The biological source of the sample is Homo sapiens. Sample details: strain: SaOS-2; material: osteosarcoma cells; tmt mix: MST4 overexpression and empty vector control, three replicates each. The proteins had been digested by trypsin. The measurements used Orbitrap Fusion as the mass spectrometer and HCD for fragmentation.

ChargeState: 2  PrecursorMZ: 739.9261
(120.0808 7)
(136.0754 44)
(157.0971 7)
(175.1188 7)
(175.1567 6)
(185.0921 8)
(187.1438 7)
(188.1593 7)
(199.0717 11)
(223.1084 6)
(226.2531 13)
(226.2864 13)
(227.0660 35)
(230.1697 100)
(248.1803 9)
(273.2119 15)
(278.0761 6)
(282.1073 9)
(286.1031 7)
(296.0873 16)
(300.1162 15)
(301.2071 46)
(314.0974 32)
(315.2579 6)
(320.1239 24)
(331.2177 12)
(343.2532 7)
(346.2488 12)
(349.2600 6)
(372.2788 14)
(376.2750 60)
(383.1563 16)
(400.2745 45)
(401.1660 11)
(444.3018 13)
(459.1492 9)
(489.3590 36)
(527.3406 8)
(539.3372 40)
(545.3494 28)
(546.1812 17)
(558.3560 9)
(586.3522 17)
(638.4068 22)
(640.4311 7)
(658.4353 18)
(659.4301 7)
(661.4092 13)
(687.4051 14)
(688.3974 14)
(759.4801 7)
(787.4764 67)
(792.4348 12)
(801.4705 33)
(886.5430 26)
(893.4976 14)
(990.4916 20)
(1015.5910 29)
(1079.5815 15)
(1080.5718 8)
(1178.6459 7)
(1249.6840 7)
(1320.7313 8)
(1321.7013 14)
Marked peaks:
376.2750 y1 +K(tmt)
489.3590 y2 +I
661.4092 y4 +GD
893.4976 y6 +TM
1079.5815 y7 +W
1178.6459 y8 +V
301.2071 b1 +(tmt)-A
400.2745 b2 +V
586.3522 b3 +W
687.4051 b4 +T
990.4916 b7 +MGD
273.2119 a1
372.2788 a2
558.3560 a3
230.1697 tag ion
Proposed peptide: (tmt)-AVWTMGDIK(tmt) - 99%
Molecular formula: C62[13C]8H113N13[15N]2O17S | Monoisotopic mass: 1477.8369 Da | Precursor error: +0.5 ppm | Bonds covered: 7 of 8 | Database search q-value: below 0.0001 | From protein: Katanin p80 WD40 repeat-containing subunit B1 (KATNB1, Q9BVA0) | Protein positions: 514-522 | Measured neutral mass: 1477.838 Da | Order not fixed by the main ion series: G6-D7